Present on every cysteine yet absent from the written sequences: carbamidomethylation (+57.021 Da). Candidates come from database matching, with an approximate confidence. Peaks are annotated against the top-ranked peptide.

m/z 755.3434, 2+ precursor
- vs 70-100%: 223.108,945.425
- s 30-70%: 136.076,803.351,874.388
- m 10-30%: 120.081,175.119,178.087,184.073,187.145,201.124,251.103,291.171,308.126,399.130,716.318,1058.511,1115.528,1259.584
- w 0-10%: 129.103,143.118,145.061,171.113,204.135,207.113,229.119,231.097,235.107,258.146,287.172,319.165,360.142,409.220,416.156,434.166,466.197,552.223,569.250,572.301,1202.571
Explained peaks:
175.119  y1
409.220  y3
569.250  y4
716.318  y5
803.351  y6
874.388  y7
945.425  y8
1058.511  y9
1115.528  y10
1202.571  y11
1259.584  y12
251.103  b2
308.126  b3
552.223  y4-NH3
434.166  b5-H2O
223.108  a2
143.118  GL-CO internal
145.061  GS internal
171.113  GL internal
207.113  SF-CO internal
235.107  SF internal
258.146  SGL internal
120.081  Imm-F
136.076  Imm-Y
Interpretation: SYGSGLAASFCSFR
Certainty: near certain, 99%
Molecular formula: C66H96N18O21S | Calculated mass: 1508.6718 Da | Error: +0.3 ppm | Cleavages seen: 11 of 13 | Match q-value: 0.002 | Species: Neurospora crassa | Specificity: one end was not made by the enzyme | Order not shown by the fragments: S1-Y2, S12-F13

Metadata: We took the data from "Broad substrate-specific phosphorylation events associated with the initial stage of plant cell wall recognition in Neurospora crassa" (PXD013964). Sample: Neurospora crassa. Experimental condition: strain: FGSC 2489; genotype: wild type; medium: Vogel's salts, pre-grown on 2% sucrose; treatment: D-galacturonic acid + L-rhamnose; dose: 1 mM each; time: 2 minute. Protease for the digest: trypsin. Data were collected on Q Exactive.